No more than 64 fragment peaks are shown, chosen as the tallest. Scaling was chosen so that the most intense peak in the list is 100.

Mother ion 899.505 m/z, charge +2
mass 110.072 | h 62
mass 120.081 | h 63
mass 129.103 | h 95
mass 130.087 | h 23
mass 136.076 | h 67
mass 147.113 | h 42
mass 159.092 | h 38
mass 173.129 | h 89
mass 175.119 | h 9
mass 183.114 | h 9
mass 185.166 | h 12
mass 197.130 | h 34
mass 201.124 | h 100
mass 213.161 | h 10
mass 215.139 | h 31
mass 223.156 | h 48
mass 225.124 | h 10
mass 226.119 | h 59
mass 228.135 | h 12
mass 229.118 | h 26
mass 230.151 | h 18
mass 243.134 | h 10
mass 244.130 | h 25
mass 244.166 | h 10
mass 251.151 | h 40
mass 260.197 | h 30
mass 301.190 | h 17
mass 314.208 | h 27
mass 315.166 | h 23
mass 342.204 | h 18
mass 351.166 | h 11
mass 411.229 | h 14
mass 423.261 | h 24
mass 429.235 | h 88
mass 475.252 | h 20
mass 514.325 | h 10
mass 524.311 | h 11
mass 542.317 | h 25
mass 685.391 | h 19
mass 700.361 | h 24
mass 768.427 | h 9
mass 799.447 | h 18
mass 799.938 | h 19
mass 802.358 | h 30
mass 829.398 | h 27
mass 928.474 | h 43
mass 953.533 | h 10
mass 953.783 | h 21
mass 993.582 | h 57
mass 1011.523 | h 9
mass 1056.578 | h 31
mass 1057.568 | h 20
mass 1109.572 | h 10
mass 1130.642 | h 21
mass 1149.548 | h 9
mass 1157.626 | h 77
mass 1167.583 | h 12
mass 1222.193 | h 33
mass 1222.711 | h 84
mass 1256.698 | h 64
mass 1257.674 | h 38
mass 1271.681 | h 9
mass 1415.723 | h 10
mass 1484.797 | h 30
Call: SILDIVTKVENYYLK (confidence 99%)
Elemental formula: C84H136N18O25
Calculated monoisotopic mass: 1796.9924 Da
Intensity explained: 54%
From protein: Raftlin-2 (RFTN2, Q52LD8)
Protein positions: 58-72
Species: Homo sapiens
Observed mass: 1796.995 Da
Residues the ladder does not order: S1-I2, N11-Y12
Annotated peaks:
mass 110.072 | h 62 | assignment unassigned
mass 120.081 | h 63 | assignment unassigned
mass 129.103 | h 95 | assignment y1-H2O
mass 130.087 | h 23 | assignment y1-NH3
mass 136.076 | h 67 | assignment immonium Y
mass 147.113 | h 42 | assignment y1
mass 159.092 | h 38 | assignment unassigned
mass 173.129 | h 89 | assignment a2
mass 175.119 | h 9 | assignment unassigned
mass 183.114 | h 9 | assignment b2-H2O
mass 185.166 | h 12 | assignment internal-IV-CO
mass 197.130 | h 34 | assignment unassigned
mass 201.124 | h 100 | assignment b2
mass 213.161 | h 10 | assignment internal-IV
mass 215.139 | h 31 | assignment unassigned
mass 223.156 | h 48 | assignment unassigned
mass 225.124 | h 10 | assignment unassigned
mass 226.119 | h 59 | assignment unassigned
mass 228.135 | h 12 | assignment unassigned
mass 229.118 | h 26 | assignment internal-LD
mass 230.151 | h 18 | assignment internal-TK
mass 243.134 | h 10 | assignment unassigned
mass 244.130 | h 25 | assignment unassigned
mass 244.166 | h 10 | assignment unassigned
mass 251.151 | h 40 | assignment unassigned
mass 260.197 | h 30 | assignment y2
mass 301.190 | h 17 | assignment unassigned
mass 314.208 | h 27 | assignment b3
mass 315.166 | h 23 | assignment unassigned
mass 342.204 | h 18 | assignment internal-ILD
mass 351.166 | h 11 | assignment unassigned
mass 411.229 | h 14 | assignment b4-H2O
mass 423.261 | h 24 | assignment y3
mass 429.235 | h 88 | assignment b4
mass 475.252 | h 20 | assignment unassigned
mass 514.325 | h 10 | assignment a5
mass 524.311 | h 11 | assignment b5-H2O
mass 542.317 | h 25 | assignment b5
mass 685.391 | h 19 | assignment y11++
mass 700.361 | h 24 | assignment y5
mass 768.427 | h 9 | assignment unassigned
mass 799.447 | h 18 | assignment y13++
mass 799.938 | h 19 | assignment unassigned
mass 802.358 | h 30 | assignment unassigned
mass 829.398 | h 27 | assignment y6
mass 928.474 | h 43 | assignment y7
mass 953.533 | h 10 | assignment unassigned
mass 953.783 | h 21 | assignment unassigned
mass 993.582 | h 57 | assignment unassigned
mass 1011.523 | h 9 | assignment unassigned
mass 1056.578 | h 31 | assignment y8
mass 1057.568 | h 20 | assignment unassigned
mass 1109.572 | h 10 | assignment unassigned
mass 1130.642 | h 21 | assignment unassigned
mass 1149.548 | h 9 | assignment unassigned
mass 1157.626 | h 77 | assignment y9
mass 1167.583 | h 12 | assignment unassigned
mass 1222.193 | h 33 | assignment unassigned
mass 1222.711 | h 84 | assignment unassigned
mass 1256.698 | h 64 | assignment y10
mass 1257.674 | h 38 | assignment unassigned
mass 1271.681 | h 9 | assignment unassigned
mass 1415.723 | h 10 | assignment unassigned
mass 1484.797 | h 30 | assignment y12

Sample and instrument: The biological source of the sample is Homo sapiens. Fragmentation by HCD.